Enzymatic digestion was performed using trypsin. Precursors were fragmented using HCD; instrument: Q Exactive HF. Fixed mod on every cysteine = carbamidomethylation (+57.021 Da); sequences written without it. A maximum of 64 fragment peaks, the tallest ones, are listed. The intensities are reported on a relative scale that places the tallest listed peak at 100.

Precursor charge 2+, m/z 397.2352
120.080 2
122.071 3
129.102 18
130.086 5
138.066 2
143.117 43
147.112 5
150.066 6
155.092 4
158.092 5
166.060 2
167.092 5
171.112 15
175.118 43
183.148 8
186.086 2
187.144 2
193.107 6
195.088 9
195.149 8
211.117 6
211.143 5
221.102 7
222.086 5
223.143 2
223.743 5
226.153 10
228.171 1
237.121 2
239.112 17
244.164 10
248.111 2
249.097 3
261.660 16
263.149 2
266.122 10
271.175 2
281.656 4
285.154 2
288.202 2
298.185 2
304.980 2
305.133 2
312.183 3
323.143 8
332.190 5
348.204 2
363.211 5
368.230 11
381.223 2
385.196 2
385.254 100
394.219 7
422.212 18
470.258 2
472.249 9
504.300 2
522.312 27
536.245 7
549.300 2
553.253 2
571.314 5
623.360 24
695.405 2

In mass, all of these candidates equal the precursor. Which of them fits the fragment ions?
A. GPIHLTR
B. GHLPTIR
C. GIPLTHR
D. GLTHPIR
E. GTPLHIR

Best fit: D

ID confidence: 99%
Marked peaks: [(385.254, "y3+"), (175.118, "y1+"), (143.117, "a2+"), (522.312, "y4+"), (623.360, "y5+"), (239.112, "internal-TH"), (261.660, "y4++"), (171.112, "b2+"), (368.230, "y3-NH3+"), (244.164, "a3+"), (183.148, "internal-PI-CO"), (221.102, "internal-TH-H2O"), (211.117, "internal-TH-CO"), (158.092, "y1-NH3+"), (211.143, "internal-PI"), (312.183, "y5++"), (288.202, "y2+"), (504.300, "y4-H2O+"), (271.175, "y2-NH3+")]